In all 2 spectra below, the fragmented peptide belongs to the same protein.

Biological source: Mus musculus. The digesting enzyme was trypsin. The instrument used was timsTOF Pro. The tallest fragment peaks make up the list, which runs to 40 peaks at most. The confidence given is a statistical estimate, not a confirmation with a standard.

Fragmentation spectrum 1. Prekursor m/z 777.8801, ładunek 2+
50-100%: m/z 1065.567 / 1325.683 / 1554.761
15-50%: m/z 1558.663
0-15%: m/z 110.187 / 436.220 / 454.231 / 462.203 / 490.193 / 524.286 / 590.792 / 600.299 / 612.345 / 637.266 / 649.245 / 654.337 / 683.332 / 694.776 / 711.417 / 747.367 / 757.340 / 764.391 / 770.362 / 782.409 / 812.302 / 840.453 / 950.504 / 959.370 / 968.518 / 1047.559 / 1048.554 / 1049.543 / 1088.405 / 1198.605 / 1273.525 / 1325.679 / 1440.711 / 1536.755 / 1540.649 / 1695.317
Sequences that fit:
- [+57.0215]-GDPYPQEVGATVHK	0.85
Interpreted peaks: PQEV internal 454.231; b4 490.193; y10-H2O++ 524.286; y6 612.345; y12-H2O++ 654.337; y7 711.417; y8 840.453; y9-H2O 950.504; y9 968.518; y10-H2O 1047.559; y10-H2O isotope 1048.554; y10 1065.567; y12 1325.683; y13 1440.711; parent 1554.761

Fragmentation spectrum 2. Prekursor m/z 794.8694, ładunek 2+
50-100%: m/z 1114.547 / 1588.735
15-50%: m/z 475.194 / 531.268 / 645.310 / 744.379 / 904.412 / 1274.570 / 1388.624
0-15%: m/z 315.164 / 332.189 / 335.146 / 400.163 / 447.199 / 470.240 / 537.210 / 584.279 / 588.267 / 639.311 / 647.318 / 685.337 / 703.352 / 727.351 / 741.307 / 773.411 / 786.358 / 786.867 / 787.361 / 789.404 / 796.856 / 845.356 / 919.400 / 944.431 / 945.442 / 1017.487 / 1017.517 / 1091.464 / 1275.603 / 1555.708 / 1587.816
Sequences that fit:
- SLNC[+57.0215]PLC[+57.0215]VNPVC[+57.0215]R	0.99
Interpreted peaks: b3 315.164; y2 335.146; a4 447.199; PLC[+57.0215]V internal 470.240; b4 475.194; y4 531.268; PLC[+57.0215]VN internal 584.279; y5 645.310; b6 685.337; y6-NH3 727.351; y6 744.379; parent-NH3++ 786.358; b7 845.356; y7 904.412; b8 944.431; y8 1017.487; y9 1114.547; y10 1274.570; y11 1388.624; parent 1588.735

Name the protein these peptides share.
Ferrochelatase, mitochondrial (Fech, P22315).

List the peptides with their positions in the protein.
GDPYPQEVGATVHK (272-285), SLNCPLCVNPVCR (399-411).

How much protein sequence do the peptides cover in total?
They cover 6% of the protein, 27 of its 422 residues.